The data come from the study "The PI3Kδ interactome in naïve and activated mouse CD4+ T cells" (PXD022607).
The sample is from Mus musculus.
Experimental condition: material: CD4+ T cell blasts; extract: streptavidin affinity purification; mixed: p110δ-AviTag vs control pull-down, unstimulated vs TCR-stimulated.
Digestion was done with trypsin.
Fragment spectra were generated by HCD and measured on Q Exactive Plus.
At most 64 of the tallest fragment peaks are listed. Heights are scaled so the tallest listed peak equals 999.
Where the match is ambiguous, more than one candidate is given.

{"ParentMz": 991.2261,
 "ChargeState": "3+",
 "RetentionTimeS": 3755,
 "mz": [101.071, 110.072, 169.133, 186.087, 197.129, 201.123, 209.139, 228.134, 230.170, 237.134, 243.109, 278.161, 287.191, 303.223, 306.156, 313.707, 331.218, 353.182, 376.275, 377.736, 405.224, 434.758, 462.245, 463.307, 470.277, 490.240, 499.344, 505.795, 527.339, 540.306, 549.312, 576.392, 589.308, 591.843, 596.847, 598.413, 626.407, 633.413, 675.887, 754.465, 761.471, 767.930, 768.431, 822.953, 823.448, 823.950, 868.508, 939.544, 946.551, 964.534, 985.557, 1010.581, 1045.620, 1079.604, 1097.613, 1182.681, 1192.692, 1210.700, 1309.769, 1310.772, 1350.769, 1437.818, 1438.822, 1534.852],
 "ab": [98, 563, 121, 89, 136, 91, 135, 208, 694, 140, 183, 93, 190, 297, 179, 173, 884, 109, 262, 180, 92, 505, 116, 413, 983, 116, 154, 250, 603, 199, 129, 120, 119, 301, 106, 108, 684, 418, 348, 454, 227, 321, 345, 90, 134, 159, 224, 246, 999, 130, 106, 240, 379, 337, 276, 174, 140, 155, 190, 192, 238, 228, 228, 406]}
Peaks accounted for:
946.551	y7
331.218	b1
230.170	whole tag
626.407	b4
527.339	b3
110.072	immonium H
754.465	b5
633.413	y4
463.307	y2
1045.620	y8
675.887	y11++
768.431	y13++ isotope
1079.604	b9-H2O
767.930	y13++
591.843	y9++
303.223	a1
1097.613	b9
376.275	y1
939.544	b7
1010.581	b8
1350.769	y11
1438.822	b12 isotope
1437.818	b12
761.471	y5
868.508	b6
228.134	VQ internal
1310.772	b11 isotope
1309.769	b11
243.109	QN internal
306.156	PAH internal
1182.681	y9
823.950	y14-NH3++ isotope
1210.700	b10
499.344	a3
1192.692	b10-H2O
237.134	HV internal
197.129	PV internal
209.139	HV-CO internal
823.448	y14-NH3++
169.133	PV-CO internal
576.392	y3
589.308	PSPAHV internal
462.245	PAHVG internal
490.240	PSPAH internal
353.182	PSPA internal
598.413	a4
985.557	p-NH3+++
101.071	immonium Q
405.224	PAHV internal
201.123	SI internal
822.953	y14-H2O++
186.087	NA internal
Top hit: [TMT6plex]-TPVVQNAASIVQPSPAHVGQQGLSK[TMT6plex]
Probability correct: 99%
Modifications: a TMT 6/10/11-plex tag on the N-terminus and a TMT 6/10/11-plex tag on K25; Elemental formula: C125[13C]8H221N35[15N]2O39; Calculated monoisotopic mass: 2970.6656 Da; Mass error: -3.1 ppm; Cleavages seen: 20 of 24; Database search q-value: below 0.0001